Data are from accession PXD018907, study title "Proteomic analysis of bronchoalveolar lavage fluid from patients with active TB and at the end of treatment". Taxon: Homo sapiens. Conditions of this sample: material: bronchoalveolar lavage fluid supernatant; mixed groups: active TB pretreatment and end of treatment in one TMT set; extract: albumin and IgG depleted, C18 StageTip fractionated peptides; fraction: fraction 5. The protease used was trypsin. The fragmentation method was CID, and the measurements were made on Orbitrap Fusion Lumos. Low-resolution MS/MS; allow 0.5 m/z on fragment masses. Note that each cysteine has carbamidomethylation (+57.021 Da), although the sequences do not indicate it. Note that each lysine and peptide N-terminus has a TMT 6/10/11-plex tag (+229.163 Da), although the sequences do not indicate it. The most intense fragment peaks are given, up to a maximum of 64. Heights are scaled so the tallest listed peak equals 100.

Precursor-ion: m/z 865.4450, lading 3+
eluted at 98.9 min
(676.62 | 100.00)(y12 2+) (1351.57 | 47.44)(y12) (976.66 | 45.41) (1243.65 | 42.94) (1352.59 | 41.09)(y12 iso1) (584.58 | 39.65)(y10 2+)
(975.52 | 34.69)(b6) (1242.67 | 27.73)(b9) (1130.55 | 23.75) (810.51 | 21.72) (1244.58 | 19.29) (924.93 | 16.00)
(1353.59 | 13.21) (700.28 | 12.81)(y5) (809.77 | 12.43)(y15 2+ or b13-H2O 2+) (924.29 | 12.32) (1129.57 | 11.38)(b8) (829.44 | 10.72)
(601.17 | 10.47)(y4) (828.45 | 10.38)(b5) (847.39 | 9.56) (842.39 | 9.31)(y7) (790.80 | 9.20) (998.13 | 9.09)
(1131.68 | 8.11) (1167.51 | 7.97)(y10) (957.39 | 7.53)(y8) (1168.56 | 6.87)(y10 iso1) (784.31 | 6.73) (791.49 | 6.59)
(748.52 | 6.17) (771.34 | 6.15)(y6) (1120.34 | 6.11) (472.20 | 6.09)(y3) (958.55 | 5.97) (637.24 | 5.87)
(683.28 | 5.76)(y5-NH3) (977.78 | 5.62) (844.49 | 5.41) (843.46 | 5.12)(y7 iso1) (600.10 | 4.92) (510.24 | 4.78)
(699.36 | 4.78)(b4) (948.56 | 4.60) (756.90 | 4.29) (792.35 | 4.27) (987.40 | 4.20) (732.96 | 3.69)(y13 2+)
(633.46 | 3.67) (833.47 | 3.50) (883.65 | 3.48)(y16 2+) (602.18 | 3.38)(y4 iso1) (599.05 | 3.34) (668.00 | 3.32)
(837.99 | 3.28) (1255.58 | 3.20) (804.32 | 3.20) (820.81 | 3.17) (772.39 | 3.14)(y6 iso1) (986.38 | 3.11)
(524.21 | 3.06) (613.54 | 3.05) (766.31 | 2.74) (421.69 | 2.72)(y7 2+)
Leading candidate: LLQDEFPGIPSPLDAAVECHR via the M+1 peak (0.75)